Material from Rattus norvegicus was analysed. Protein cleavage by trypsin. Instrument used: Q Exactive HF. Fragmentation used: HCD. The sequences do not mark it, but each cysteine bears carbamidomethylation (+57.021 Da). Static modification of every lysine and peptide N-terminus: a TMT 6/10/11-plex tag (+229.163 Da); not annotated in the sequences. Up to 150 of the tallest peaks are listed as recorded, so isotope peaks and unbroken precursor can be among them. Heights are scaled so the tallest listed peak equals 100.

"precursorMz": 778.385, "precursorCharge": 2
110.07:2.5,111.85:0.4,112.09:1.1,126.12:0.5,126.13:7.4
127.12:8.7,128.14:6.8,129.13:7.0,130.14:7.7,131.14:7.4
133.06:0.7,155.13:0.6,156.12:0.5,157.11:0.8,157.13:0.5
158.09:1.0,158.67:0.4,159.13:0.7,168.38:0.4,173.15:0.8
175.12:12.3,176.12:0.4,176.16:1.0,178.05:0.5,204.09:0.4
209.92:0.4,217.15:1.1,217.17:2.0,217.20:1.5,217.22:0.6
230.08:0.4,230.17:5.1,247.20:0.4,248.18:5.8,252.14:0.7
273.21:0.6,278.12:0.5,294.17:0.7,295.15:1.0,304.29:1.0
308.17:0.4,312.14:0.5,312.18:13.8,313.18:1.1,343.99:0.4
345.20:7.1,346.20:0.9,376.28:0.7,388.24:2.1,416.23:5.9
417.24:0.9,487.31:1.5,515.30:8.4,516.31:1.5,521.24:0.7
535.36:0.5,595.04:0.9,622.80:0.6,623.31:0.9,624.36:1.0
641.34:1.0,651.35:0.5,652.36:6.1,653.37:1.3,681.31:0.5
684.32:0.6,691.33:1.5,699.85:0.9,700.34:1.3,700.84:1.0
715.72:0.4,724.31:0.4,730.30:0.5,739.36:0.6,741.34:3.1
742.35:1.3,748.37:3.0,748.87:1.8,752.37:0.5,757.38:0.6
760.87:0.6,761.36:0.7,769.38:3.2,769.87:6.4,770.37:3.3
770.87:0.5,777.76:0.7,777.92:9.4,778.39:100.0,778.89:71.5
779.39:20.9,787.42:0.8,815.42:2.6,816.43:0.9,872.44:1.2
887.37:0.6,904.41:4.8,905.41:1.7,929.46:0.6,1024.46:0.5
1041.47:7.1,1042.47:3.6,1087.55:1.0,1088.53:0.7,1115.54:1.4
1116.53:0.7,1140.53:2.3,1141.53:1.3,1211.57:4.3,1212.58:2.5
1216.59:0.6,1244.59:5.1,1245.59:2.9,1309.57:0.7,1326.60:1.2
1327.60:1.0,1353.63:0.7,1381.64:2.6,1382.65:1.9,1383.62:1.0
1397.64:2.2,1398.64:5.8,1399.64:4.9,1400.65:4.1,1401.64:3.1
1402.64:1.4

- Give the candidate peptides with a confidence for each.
  DAVHYGGWEHR (secure, 99%)

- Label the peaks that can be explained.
  y1 175.12 | y2 312.18 | y5 684.32 | y6 741.34 | y7 904.41 | y8 1041.47 | y8^2+ 521.24 | y9 1140.53 | y10 1211.57 | b1 345.20 | b2 416.23 | b3 515.30 | b4 652.36 | b5 815.42 | b6 872.44 | b7 929.46 | b8 1115.54 | b9 1244.59 | b9^2+ 622.80 | b10 1381.64 | b10^2+ 691.33 | y1-H2O 157.11 | y1-NH3 158.09 | y2-H2O 294.17 | y2-NH3 295.15 | y6-NH3 724.31 | y7-NH3 887.37 | a2 388.24 | a3 487.31 | a8 1087.55 | a9 1216.59 | parent-H2O^2+ 769.38 | parent-NH3^2+ 769.87 | parent^2+ 778.39 | int AVH 308.17 | Imm-H 110.07 | Imm-R-NH3 112.09 | intact tag 230.17 | reporter ion 126.12 | reporter ion 126.13 | reporter ion 127.12 | reporter ion 128.14 | reporter ion 129.13 | reporter ion 130.14 | reporter ion 131.14 | y1 M+1 176.12 | y2 M+1 313.18 | b1 M+1 346.20 | b2 M+1 417.24 | b3 M+1 516.31 | b4 M+1 653.37 | y6 M+1 742.35 | parent-NH3^2+ M+1 770.37 | parent^2+ M+1 778.89 | parent^2+ M+2 779.39 | b5 M+1 816.43 | y7 M+1 905.41 | y8 M+1 1042.47 | y9 M+1 1141.53 | y10 M+1 1212.58 | b9 M+1 1245.59 | b10 M+1 1382.65

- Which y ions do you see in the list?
  y1, y2, y5, y6, y7, y8, y9 and y10.

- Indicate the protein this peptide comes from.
  Glucosidase II alpha subunit (Ganab, D3ZAN3), residues 581 to 591; number of other genes with the same peptide: 1.